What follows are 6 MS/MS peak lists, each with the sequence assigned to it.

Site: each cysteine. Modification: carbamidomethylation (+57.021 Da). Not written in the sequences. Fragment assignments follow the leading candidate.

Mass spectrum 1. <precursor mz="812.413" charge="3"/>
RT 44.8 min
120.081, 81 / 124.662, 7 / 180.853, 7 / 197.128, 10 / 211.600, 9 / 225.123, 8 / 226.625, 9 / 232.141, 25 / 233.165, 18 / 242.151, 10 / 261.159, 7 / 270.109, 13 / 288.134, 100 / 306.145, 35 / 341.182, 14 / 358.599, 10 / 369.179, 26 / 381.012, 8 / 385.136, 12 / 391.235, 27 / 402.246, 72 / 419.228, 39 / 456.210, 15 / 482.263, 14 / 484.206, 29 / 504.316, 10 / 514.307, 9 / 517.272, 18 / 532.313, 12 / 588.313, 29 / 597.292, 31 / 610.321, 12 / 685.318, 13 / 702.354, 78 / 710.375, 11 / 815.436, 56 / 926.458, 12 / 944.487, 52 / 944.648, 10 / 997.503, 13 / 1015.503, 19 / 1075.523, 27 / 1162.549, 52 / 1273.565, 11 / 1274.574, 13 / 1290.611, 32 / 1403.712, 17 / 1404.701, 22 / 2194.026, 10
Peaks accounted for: imm. F at 120.08, y2 at 232.14, int FI-CO at 233.17, int IQ at 242.15, int FI at 261.16, b3-H2O at 288.13, b3 at 306.15, a4 at 391.24, y4 at 402.25, b4 at 419.23, a5 at 504.32, b5-H2O at 514.31, y5 at 517.27, b5 at 532.31, y6 at 588.31, y7-NH3 at 685.32, y7 at 702.35, y8 at 815.44, y9-H2O at 926.46, y9 at 944.49, y10 at 1075.52, y11 at 1162.55, y12 at 1290.61, y13 at 1403.71
Best match: GTFIIDP[Oxidation]DGVIQSMEINADGIGR picked at isotope +1
Conf.: high, 90%

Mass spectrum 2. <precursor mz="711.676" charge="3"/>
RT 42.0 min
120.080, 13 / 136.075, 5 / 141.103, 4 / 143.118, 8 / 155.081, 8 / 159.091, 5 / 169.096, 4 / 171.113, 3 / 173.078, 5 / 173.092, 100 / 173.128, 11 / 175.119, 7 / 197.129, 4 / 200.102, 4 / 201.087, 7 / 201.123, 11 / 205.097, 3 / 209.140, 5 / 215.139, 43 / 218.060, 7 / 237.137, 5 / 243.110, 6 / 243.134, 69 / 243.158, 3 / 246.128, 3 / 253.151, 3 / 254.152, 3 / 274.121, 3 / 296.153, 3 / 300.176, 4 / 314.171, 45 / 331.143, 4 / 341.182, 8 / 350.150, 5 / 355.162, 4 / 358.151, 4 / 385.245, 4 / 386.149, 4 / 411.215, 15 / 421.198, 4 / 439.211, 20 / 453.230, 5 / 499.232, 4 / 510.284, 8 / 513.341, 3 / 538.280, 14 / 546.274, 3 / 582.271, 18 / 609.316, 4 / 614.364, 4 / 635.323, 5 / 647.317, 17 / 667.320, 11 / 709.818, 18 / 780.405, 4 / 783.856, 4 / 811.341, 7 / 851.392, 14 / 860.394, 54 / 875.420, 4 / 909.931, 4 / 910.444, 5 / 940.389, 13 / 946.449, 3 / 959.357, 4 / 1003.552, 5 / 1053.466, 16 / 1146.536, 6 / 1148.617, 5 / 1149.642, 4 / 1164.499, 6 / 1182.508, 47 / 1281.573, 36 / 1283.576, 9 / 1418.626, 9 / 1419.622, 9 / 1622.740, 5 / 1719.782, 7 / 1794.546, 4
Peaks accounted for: imm. F at 120.08, int AV-CO at 143.12, int PG at 155.08, int AV at 171.11, int EA-CO at 173.09, y1 at 175.12, int VP at 197.13, int EA at 201.09, int GF at 205.10, a2 at 215.14, b2 at 243.13, int VPG at 254.15, b3 at 314.17, int PGFH at 439.21, y3 at 453.23, int PGFHV at 538.28, y4 at 582.27, int PGFHVE at 667.32, y11 2+ at 709.82, y6 at 811.34, y14-H2O 2+ at 851.39, y14 2+ at 860.39, y15 2+ at 909.93, y7 at 940.39, y8 at 1053.47, y9-H2O at 1164.50, y9 at 1182.51, y10 at 1281.57, y11 at 1418.63, y11 isotope at 1419.62, y13 at 1622.74, y14 at 1719.78
Best match: LEAVPGFHVEIENDEFMR picked at isotope +1
Conf.: very high, 99%

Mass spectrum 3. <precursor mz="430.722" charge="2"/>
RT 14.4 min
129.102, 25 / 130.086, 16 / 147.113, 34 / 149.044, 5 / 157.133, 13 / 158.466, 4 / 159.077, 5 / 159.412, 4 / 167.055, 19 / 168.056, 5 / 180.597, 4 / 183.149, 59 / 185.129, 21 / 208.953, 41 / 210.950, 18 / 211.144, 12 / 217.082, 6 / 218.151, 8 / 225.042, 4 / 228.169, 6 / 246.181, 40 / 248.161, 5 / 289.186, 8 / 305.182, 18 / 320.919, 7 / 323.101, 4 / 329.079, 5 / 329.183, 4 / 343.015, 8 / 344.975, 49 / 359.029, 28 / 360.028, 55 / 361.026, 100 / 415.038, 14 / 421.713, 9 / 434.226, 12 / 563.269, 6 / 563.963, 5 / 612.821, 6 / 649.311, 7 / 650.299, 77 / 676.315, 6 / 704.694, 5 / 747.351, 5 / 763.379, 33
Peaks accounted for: y1-H2O at 129.10, y1-NH3 at 130.09, y1 at 147.11, a2 at 183.15, b2 at 211.14, y2 at 248.16, y3 at 305.18, precursor-H2O 2+ at 421.71, y4 at 434.23, y5 at 563.27, y6 at 650.30, y7 at 763.38
Best match: PISEEGTK
Conf.: very high, 99%

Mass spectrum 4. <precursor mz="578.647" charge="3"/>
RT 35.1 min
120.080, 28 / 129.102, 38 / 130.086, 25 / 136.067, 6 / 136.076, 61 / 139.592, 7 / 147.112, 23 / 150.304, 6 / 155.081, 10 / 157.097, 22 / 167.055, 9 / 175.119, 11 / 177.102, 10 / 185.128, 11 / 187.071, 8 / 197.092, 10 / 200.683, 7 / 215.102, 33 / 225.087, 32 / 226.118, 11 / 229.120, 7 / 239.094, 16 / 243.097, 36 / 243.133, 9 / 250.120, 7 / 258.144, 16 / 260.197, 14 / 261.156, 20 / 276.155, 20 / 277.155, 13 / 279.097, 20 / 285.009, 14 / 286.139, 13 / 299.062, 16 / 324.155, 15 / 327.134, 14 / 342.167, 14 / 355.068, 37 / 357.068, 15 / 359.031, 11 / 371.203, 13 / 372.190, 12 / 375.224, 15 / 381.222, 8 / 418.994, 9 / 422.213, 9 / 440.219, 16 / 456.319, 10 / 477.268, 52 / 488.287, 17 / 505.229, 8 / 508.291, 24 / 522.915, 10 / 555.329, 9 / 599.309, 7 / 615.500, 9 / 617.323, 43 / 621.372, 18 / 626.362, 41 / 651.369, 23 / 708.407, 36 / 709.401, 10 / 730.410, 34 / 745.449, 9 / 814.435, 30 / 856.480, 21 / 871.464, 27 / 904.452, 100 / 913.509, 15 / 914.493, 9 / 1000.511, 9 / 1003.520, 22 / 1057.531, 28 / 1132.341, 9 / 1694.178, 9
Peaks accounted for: y1-H2O at 129.10, y1-NH3 at 130.09, imm. Y at 136.08, y1 at 147.11, y2 at 261.16, int DLG at 286.14, y3-H2O at 371.20, y3-NH3 at 372.19, y4 at 488.29, b5 at 555.33, y5 at 617.32, b6 at 626.36, y6 at 730.41, b8 at 904.45, b9 at 1003.52
Best match: IRDLGAYDVIEVQNK picked at isotope +1
Conf.: very high, 99%

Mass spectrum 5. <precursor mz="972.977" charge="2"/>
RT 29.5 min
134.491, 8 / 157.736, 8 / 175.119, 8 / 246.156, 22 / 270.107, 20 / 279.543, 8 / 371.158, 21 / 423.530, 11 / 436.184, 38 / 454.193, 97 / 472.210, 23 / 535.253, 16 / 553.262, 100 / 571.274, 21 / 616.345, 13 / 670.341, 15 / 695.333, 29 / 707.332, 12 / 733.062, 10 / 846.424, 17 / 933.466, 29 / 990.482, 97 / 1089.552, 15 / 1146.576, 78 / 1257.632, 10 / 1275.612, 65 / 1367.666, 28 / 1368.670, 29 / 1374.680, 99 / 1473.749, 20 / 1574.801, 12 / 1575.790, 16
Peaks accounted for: y1 at 175.12, y2 at 246.16, b2 at 270.11, b3 at 371.16, b4-H2O at 454.19, b4 at 472.21, b5-H2O at 553.26, b5 at 571.27, y5 at 616.35, b6 at 670.34, y7 at 846.42, y8 at 933.47, y9 at 990.48, y10 at 1089.55, y11 at 1146.58, y12 at 1275.61, y13 at 1374.68, y14 at 1473.75, y15 at 1574.80
Best match: [Delta:H(2)C(2)]-ENTTVVEGVGSTEQIEAR
Conf.: high, 90%

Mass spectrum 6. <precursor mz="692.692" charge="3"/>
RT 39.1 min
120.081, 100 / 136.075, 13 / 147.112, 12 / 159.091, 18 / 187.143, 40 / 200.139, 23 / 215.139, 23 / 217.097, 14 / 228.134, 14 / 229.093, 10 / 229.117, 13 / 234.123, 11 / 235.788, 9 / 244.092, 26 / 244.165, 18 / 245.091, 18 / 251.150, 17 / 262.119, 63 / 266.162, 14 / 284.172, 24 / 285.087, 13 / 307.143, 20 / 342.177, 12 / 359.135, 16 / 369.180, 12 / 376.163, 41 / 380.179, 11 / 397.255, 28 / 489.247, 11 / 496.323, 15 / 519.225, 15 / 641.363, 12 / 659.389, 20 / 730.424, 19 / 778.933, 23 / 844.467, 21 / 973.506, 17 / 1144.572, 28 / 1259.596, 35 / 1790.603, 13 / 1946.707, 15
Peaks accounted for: imm. F at 120.08, imm. Y at 136.08, y1 at 147.11, int LT-CO at 187.14, int NI-CO at 200.14, int LT at 215.14, int NI at 228.13, int NN at 229.09, int LD at 229.12, a2 at 234.12, int NE at 244.09, b2-NH3 at 245.09, int LH at 251.15, b2 at 262.12, y2-H2O at 266.16, y2 at 284.17, int NNI at 342.18, b3-NH3 at 359.14, b3 at 376.16, y3 at 397.26, b4 at 489.25, y4 at 496.32, y5 at 659.39, y6 at 730.42, y7 at 844.47, y8 at 973.51, y10 at 1144.57, y11 at 1259.60
Best match: FNNILTLDGNENAYVLHK picked at isotope +1
Conf.: very high, 99%

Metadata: Proteolysis was carried out with trypsin. Instrument: Q Exactive HF, HCD.